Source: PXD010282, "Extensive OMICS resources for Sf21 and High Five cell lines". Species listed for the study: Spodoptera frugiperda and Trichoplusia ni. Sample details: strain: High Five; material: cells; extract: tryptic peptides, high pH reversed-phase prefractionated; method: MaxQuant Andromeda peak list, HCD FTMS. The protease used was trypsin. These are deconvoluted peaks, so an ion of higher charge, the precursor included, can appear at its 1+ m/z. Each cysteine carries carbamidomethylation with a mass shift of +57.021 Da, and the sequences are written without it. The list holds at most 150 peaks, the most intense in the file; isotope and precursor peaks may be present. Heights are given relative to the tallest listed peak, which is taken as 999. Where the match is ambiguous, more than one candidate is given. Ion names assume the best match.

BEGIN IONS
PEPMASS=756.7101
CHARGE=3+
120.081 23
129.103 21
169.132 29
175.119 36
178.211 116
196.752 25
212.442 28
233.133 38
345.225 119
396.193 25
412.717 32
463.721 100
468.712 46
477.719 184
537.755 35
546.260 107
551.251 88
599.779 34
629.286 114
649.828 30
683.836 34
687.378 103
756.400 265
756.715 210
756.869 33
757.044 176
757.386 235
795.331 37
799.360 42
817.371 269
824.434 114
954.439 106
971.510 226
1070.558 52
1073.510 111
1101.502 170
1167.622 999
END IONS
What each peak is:
y1 +R	175.119
y3 +AV	345.225
y6 +QVD	687.378
y7 +H	824.434
y7++	412.717
y8 +F	971.510
y9 +V	1070.558
y10 +P	1167.622
b5	629.286
b7 +ST	817.371
b8 +H	954.439
b8++	477.719
b9 +F	1101.502
b9++	551.251
b10++ +P	599.779
b7-H2O	799.360
b8-H2O++	468.712
precursor+++	756.715
imm. F	120.081
precursor+++ 13C	757.044
Sequence: RDEIDSTHFPVFHQVDAVR (prob. 0.99)
Modified residues: none
Chemical formula: C100H150N30O31
Monoisotopic mass: 2267.1083 Da
Matched intensity: 71%
Backbone bonds with an ion: 10 of 18
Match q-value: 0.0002
Neutral mass: 2267.108 Da
Order not fixed by the main ion series: R1-D5, S6-T7, Q14-D16, A17-V18